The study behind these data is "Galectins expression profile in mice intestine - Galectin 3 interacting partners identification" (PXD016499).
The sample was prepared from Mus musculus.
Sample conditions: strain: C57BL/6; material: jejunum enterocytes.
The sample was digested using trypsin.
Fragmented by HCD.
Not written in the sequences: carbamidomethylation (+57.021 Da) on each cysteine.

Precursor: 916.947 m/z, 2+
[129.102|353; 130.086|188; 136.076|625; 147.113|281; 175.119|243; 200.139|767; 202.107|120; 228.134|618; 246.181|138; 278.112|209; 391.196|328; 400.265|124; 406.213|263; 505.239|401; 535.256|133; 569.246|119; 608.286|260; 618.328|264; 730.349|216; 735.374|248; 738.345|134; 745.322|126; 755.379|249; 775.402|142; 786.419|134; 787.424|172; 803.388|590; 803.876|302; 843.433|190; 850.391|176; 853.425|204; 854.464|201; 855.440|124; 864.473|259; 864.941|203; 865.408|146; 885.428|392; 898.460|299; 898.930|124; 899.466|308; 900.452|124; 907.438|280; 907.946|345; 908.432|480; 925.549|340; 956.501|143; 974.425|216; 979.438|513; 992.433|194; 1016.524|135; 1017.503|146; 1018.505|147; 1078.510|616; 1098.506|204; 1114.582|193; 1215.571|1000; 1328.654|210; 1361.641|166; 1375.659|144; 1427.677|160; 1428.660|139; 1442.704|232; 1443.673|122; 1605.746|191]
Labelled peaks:
147.113: y1 +K
246.181: y2 +V
406.213: y3 +C
535.256: y4 +E
735.374: y6 +SL
850.391: y7 +D
979.438: y8 +E
1078.510: y9 +V
1215.571: y10 +H
608.286: y10++
1328.654: y11 +I
1442.704: y12 +N
1605.746: y13 +Y
803.388: y13++
228.134: b2 +NI
391.196: b3 +Y
505.239: b4 +N
618.328: b5 +I
755.379: b6 +H
854.464: b7 +V
1098.506: b9 +ED
1427.677: b12 +SLE
129.102: y1-H2O
130.086: y1-NH3
738.345: b6-NH3
200.139: a2
907.946: precursor-H2O++
908.432: precursor-NH3++
278.112: int YN
136.076: Imm-Y
Ranking: {"NIYNIHVEDSLECVK": "secure"}
Chemical formula: C79H125N21O27S
Calculated monoisotopic mass: 1831.8774 Da
Share of listed intensity explained: 62%
Protein: Integrin beta-2 (Itgb2, P11835)
Location: 685-699
Organism: Mus musculus